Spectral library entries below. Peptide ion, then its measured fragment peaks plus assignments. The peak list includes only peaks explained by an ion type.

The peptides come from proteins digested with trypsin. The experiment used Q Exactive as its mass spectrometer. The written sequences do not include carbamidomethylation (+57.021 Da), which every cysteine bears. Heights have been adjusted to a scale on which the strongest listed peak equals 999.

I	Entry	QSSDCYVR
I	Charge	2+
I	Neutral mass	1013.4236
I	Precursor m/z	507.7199
498.71 [999] [p-H2O²⁺]  597.28 [804] [y4]
799.34 [685] [y6]  712.31 [324] [y5]
437.25 [310] [y3]  886.37 [192] [y7]
274.19 [134] [y2]  175.12 [114] [y1]
400.14 [108] [b4-H2O]  401.13 [52] [b4-NH3]
198.09 [42] [b2-H2O]  580.26 [33] [y4-NH3]
560.18 [25] [b5-H2O]  199.07 [21] [b2-NH3]
418.16 [20] [b4]  299.14 [17] [y4²⁺]
420.22 [16] [y3-NH3]  276.07 [15] [internal-DC]
101.07 [13] [a1]  84.05 [11] [Q-NH3 immonium]
285.12 [11] [b3-H2O]  203.07 [11] [internal-SD]
133.04 [11] [C(cam) immonium]  324.10 [10] [internal-CY]
Estimated confidence: secure

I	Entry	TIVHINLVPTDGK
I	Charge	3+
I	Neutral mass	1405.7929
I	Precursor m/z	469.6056
517.26 [999] [y5]  678.39 [809] [b6]
791.47 [684] [b7]  564.35 [131] [b5]
773.46 [121] [b7-H2O]  451.27 [92] [b4]
187.14 [82] [a2]  499.25 [79] [y5-H2O]
420.21 [65] [y4]  204.13 [65] [y2]
319.16 [55] [y3]  350.22 [42] [internal-IVH]
314.14 [39] [internal-PTD]  237.13 [22] [internal-VH]
199.11 [19] [internal-PT]  259.13 [17] [y5²⁺]
129.10 [13] [y1-H2O]  110.07 [12] [H immonium]
Estimated confidence: secure